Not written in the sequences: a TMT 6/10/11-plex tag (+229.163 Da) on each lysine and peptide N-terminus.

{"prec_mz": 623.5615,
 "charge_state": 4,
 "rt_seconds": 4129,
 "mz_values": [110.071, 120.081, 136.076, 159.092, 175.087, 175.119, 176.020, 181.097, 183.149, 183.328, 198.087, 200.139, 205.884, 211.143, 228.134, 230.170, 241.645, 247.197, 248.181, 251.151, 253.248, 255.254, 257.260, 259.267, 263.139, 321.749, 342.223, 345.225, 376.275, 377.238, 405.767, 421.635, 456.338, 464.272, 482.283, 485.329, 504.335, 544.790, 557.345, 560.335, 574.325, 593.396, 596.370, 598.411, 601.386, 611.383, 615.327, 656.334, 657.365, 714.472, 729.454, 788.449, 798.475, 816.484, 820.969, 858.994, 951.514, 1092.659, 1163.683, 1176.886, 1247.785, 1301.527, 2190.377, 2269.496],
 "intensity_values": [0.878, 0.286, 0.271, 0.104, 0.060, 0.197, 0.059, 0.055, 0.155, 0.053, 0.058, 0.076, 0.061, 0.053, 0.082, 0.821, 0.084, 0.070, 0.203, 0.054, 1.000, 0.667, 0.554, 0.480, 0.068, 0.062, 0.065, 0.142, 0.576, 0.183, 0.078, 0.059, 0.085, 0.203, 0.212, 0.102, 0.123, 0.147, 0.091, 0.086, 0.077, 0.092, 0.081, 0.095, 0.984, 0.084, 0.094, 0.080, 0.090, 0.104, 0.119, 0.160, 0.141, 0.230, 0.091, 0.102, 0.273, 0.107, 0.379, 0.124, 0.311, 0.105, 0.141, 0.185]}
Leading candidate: FSPVAGYHWFDGDGMIHGLR
Certainty: 90%
Elemental formula: C113[13C]4H164N29[15N]O29S
Matched intensity: 31%
Cleavages seen: 8 of 19
Order taken from the database: P3-G6, W9-I16, G18-L19
Assigned peaks: 110.071: Imm-H, 230.170: cleaved tag, 120.081: Imm-F, 951.514: b7+, 136.076: Imm-Y, 482.283: y4+, 464.272: b2+, 175.119: y1+, 377.238: b1+, 788.449: b6+, 544.790: b8++, 345.225: y3+, 159.092: Imm-W, 241.645: y4++, 228.134: internal VAG

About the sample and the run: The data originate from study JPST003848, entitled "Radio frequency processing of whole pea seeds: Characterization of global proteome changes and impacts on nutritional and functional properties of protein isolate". Taxon: Lathyrus oleraceus subsp. oleraceus. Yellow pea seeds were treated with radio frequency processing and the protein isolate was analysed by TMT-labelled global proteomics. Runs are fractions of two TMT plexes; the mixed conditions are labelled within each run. Recorded for this sample: material: seed protein isolate. Digest: trypsin. The data come from Q Exactive.